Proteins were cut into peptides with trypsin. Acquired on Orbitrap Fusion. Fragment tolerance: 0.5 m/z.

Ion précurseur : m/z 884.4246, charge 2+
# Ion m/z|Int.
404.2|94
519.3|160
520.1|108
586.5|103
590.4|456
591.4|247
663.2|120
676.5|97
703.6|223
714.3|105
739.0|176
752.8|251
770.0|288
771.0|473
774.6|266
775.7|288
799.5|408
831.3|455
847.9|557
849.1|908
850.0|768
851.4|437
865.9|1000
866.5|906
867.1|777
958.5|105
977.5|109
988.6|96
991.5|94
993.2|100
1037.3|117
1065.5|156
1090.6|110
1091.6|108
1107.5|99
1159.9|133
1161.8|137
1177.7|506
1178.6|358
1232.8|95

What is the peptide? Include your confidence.
AVC[Carbamidomethyl]M[Oxidation]LSNTTAIADAWK
Estimated confidence: 0.99

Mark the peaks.
404.2 = y3, 519.3 = y4, 590.4 = y5, 703.6 = y6, 774.6 = y7, 799.5 = y14^2+, 849.1 = y15^2+, 958.5 = y9-18, 977.5 = b9-17, 1065.5 = b10, 1090.6 = y10, 1177.7 = y11

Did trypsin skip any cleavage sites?
Count: 0.